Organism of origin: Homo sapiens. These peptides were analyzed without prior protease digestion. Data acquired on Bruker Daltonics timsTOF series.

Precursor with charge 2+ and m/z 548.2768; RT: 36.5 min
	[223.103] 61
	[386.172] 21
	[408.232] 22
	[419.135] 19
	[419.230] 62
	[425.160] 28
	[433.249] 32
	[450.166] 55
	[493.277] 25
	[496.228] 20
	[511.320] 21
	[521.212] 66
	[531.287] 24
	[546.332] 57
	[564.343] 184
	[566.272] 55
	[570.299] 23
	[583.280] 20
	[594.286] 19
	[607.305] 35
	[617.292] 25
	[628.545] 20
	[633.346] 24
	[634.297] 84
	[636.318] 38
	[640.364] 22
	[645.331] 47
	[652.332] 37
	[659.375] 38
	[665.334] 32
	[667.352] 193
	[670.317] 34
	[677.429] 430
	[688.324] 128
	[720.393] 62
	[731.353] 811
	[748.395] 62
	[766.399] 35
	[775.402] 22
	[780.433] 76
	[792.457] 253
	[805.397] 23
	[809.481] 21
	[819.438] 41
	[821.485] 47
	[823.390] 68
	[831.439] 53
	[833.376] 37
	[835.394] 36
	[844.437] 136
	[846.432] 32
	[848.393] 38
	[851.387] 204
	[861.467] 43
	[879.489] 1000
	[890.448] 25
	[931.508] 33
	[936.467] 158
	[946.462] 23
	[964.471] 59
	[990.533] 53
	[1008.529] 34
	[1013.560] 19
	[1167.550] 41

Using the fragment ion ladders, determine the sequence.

The precursor m/z of 548.2768 at charge 2+ translates to a neutral mass of 1094.539 Da.

y series | from C-terminus | start H2O + H+ (19.018):
y 564.343: +545.325 = an unresolved gap
y 677.429: +113.086 = L/I
y 792.457: +115.028 = D
y 879.489: +87.032 = S
y 1008.529: +129.040 = E
Final y -> MH+: 87.02 = S

b series read N-terminus first; origin at a proton (1.007):
b 419.135: +418.128 = an unresolved gap
b 688.324: +269.189 = possibly L/I + R (order not shown)
b 851.387: +163.063 = Y
b 964.471: +113.084 = L/I
Last b -> MH+ - H2O (whole peptide): 113.06 = L/I

Across the two ladders, b 688.324 to the complement of y 564.343: 156.11 = R

The matched peptide is SESDIRYLL, calculated mass 1094.561 Da. Telling L from I takes more than these masses.

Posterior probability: 0.90
Annotated peaks:
mz,ion
419.135,b4+
433.249,internal-IRY
546.332,y4-H2O+
564.343,y4+
670.317,b6-H2O+
677.429,y5+
688.324,b6+
792.457,y6+
823.390,a7+
833.376,b7-H2O+
851.387,b7+
861.467,y7-H2O+
879.489,y7+
936.467,a8+
946.462,b8-H2O+
964.471,b8+
990.533,y8-H2O+
1008.529,y8+